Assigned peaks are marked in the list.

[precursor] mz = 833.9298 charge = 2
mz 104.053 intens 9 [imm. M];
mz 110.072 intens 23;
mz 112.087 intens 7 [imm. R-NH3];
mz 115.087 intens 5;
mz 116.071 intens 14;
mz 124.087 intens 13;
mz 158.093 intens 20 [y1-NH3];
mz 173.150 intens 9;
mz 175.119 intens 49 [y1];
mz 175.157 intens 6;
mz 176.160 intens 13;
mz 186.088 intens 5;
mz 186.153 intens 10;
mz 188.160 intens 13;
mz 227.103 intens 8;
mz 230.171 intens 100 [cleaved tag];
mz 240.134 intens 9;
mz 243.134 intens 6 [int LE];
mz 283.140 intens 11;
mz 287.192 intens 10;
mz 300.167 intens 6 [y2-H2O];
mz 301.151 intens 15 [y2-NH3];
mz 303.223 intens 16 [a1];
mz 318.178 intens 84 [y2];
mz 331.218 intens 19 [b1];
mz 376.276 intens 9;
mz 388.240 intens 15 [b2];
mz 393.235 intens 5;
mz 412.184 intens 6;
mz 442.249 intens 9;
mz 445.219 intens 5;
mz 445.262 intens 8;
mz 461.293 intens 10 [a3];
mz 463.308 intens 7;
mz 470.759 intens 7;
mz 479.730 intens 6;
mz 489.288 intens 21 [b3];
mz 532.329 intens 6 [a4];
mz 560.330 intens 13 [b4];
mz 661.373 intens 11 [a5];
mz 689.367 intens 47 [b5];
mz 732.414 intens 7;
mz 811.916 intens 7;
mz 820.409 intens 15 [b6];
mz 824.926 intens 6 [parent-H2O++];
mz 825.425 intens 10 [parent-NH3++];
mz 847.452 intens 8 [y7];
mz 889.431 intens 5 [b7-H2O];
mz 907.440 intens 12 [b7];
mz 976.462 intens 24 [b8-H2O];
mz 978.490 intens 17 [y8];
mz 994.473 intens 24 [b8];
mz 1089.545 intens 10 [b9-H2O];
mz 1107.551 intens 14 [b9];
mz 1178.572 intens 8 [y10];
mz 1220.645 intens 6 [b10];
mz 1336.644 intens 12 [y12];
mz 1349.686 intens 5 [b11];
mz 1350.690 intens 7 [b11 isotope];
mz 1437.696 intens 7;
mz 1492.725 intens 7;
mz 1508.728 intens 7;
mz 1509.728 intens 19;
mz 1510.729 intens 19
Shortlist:
* [TMT6plex]-TGTAEMSSILEE[Methyl]R (0.90)
PTMs: a TMT 6/10/11-plex tag on the N-terminus and methylation on E12
Formula: C66[13C]4H120N17[15N]O26S
Theoretical neutral mass: 1665.8446 Da
Precursor mass error: +0.2 ppm
Explained intensity: 69%
Bonds covered: 12 of 12
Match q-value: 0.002
Organism: Mus musculus
Observed mass: 1665.845 Da

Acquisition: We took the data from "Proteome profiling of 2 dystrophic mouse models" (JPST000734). Derived from Mus musculus. Experimental condition: strain: C57BL/6 background; material: tibialis anterior muscle; health: mixed: healthy and Duchenne muscular dystrophy models; time: 16 weeks of age; multiplexed genotypes: wild type, mdx, mdx52 (3 mice each); fraction: IEF fraction 46. The proteins were cleaved with trypsin. Spectra were acquired by HCD fragmentation; the instrument was Q Exactive.